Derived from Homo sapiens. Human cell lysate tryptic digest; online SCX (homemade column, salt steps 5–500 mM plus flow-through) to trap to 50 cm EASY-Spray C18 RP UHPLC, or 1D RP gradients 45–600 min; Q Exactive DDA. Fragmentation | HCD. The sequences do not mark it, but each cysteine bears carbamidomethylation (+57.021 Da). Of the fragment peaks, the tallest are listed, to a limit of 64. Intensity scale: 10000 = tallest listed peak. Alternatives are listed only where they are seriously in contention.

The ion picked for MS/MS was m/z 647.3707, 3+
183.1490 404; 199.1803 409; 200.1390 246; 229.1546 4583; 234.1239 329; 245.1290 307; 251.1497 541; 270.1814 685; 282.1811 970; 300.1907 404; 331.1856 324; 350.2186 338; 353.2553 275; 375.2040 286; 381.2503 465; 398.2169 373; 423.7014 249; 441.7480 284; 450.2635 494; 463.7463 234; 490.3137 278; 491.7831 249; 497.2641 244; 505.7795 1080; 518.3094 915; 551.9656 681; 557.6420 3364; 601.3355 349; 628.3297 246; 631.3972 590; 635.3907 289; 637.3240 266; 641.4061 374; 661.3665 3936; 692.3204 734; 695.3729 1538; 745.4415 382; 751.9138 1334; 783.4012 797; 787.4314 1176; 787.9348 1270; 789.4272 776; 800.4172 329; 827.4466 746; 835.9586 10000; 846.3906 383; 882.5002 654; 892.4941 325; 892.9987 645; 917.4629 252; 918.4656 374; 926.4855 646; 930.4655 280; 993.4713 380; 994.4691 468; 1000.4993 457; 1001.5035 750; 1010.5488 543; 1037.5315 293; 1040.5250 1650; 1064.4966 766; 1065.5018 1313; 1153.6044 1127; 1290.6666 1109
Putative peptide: (carb)-LLPAIVHINHQPFLER
Estimated probability: 99%
Molecular formula: C90H142N26O22
Calculated monoisotopic mass: 1939.0792 Da
Precursor mass error: +5.7 ppm
Explained intensity: 61%
Bonds covered: 11 of 15
Protein: Probable ATP-dependent RNA helicase DDX5 (DDX5, P17844)
Taxon: Homo sapiens
Precursor neutral mass: 1939.090 Da
Stretches of unproven order: P12-R16
Fragment ions: 245.1290 is internal-PF, 251.1497 is internal-HI, 270.1814 is b2+, 282.1811 is internal-LPA, 331.1856 is y5++, 350.2186 is internal-IVH, 381.2503 is internal-PAIV, 463.7463 is y7++, 518.3094 is internal-PAIVH, 557.6420 is y14+++, 637.3240 is y10-NH3++, 661.3665 is y5+, 695.3729 is y11++, 751.9138 is y12++, 787.4314 is y13++, 787.9348 is y13++ M+1, 789.4272 is y6+, 827.4466 is y14-NH3++, 835.9586 is y14++, 892.4941 is y15++, 892.9987 is y15++ M+1, 926.4855 is y7+, 1040.5250 is y8+, 1153.6044 is y9+, 1290.6666 is y10+